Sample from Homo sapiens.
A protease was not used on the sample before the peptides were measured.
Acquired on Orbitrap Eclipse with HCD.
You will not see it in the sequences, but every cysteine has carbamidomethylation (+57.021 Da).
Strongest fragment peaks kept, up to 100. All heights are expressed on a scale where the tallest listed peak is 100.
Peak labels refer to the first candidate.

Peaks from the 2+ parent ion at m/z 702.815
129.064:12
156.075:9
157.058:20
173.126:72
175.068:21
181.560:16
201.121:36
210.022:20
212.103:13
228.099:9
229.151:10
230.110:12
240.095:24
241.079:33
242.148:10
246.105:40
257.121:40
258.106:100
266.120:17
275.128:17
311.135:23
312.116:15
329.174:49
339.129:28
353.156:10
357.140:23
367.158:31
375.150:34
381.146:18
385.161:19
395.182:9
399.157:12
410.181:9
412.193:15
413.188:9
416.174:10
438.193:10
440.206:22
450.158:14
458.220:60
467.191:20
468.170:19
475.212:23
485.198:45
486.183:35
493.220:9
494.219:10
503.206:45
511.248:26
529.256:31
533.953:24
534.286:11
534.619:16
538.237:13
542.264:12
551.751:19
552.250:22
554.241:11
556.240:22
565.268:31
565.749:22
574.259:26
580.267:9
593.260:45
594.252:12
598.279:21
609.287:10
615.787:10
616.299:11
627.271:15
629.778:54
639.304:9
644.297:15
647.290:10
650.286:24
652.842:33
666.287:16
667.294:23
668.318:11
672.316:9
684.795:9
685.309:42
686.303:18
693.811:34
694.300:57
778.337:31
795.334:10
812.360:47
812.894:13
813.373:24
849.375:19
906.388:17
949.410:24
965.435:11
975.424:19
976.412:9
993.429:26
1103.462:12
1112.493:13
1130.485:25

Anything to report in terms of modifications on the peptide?
Yes. Reportable: cyclisation to pyroglutamate on the N-terminus.

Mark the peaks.
275.128 → y2
412.193 → y3
556.240 → y5
627.271 → y6
812.360 → y8
949.410 → y9
475.212 → y9++
554.241 → y11++
647.290 → y13++
385.161 → b4
593.260 → b6
650.286 → b7
778.337 → b8
849.375 → b9
906.388 → b10
993.429 → b11
1130.485 → b12
565.749 → b12++
629.778 → b13++
129.064 → y1-H2O
257.121 → y2-H2O
258.106 → y2-NH3
538.237 → y5-H2O
795.334 → y8-NH3
367.158 → b4-H2O
438.193 → b5-H2O
975.424 → b11-H2O
976.412 → b11-NH3
1112.493 → b12-H2O
565.268 → a6
965.435 → a11
693.811 → prec-H2O++
694.300 → prec-NH3++
266.120 → int AHG
353.156 → int SHQ

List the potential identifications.
[Gln->pyro-Glu]-QSVSAHGQAGSHQQ (99%)